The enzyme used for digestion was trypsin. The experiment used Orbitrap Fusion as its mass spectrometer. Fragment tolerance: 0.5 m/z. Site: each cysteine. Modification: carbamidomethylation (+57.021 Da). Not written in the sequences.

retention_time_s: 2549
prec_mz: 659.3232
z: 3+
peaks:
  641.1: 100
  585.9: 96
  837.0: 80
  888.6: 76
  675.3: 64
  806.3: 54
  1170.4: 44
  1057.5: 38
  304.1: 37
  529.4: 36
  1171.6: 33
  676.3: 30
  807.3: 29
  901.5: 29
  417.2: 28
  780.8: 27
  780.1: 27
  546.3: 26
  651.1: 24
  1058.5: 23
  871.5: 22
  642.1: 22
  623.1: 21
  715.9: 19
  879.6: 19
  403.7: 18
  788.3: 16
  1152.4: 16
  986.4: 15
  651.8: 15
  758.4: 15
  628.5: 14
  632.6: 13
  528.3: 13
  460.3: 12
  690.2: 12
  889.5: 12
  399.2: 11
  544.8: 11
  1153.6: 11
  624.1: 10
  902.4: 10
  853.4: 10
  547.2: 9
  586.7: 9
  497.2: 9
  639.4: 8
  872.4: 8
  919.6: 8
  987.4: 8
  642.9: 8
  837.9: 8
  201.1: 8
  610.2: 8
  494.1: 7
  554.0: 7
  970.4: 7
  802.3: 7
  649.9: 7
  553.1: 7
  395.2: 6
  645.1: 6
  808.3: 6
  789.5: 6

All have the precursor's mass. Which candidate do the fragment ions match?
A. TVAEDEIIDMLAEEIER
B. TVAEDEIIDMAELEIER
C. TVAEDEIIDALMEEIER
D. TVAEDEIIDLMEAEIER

Answer: C (TVAEDEIIDALMEEIER). A count of matched b and y ions gives 14 for A, 14 for B, 20 for C and 13 for D.

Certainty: 0.99
Ions assigned:
ion	m/z
b2	201.1
y2	304.1
y3-H2O	399.2
y6^2	403.7
y3	417.2
y7^2	460.3
y4-H2O	528.3
b10^2	529.4
y4	546.3
y4 13C	547.2
y9^2	553.1
b11^2	585.9
y10^2	610.2
b12^2	651.8
y5	675.3
y5 13C	676.3
b13^2	715.9
b7	758.4
b14^2	780.8
y13^2 or y6-H2O	788.3
y6	806.3
y6 13C	807.3
b15^2	837.0
b8-H2O or y14^2	853.4
b8	871.5
b8 13C	872.4
y15-H2O^2	879.6
y15^2	888.6
b16^2 or y7-H2O	901.5
y7	919.6
b9	986.4
b9 13C	987.4
b10	1057.5
b10 13C	1058.5
b11	1170.4
b11 13C	1171.6